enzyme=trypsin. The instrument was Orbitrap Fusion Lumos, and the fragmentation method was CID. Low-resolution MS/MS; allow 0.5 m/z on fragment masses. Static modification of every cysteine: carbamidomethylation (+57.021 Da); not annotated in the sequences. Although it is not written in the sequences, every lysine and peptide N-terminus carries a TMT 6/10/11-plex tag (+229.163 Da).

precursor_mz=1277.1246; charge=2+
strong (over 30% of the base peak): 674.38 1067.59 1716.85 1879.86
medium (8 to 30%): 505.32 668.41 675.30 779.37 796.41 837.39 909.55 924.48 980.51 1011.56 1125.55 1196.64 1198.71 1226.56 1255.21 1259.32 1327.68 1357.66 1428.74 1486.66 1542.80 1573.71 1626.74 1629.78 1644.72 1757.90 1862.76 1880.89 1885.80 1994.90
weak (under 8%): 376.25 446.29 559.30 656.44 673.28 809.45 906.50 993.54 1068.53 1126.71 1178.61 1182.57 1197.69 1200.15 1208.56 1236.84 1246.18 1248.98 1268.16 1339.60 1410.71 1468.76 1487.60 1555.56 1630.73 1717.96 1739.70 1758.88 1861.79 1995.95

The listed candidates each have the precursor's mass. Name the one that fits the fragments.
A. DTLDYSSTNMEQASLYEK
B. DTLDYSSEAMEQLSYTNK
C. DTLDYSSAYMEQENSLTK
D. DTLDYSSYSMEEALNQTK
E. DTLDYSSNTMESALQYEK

E
The matched b and y ions number 21 for A, 12 for B, 12 for C, 12 for D and 29 for E.

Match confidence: 99%
Annotation: 376.25 y1; 446.29 b2; 505.32 y2; 559.30 b3; 656.44 b4-18; 668.41 y3; 674.38 b4; 675.30 b4 M+1; 779.37 y4-17; 796.41 y4; 809.45 a5; 837.39 b5; 906.50 b6-18; 909.55 y5; 924.48 b6; 980.51 y6; 993.54 b7-18; 1011.56 b7; 1067.59 y7; 1068.53 y7 M+1; 1125.55 b8; 1126.71 b8 M+1; 1178.61 y8-18; 1196.64 y8; 1197.69 y8 M+1; 1208.56 b9-18; 1226.56 b9; 1268.16 precursor-18^2; 1327.68 y9; 1339.60 b10-18; 1357.66 b10; 1410.71 y10-18; 1428.74 y10; 1468.76 b11-18; 1486.66 b11; 1487.60 b11 M+1; 1542.80 y11; 1555.56 b12-18; 1573.71 b12; 1626.74 b13-18; 1629.78 y12; 1630.73 y12 M+1; 1644.72 b13; 1716.85 y13; 1717.96 y13 M+1; 1739.70 b14-18; 1757.90 b14; 1758.88 b14 M+1; 1861.79 y14-18; 1879.86 y14; 1880.89 y14 M+1; 1885.80 b15; 1994.90 y15; 1995.95 y15 M+1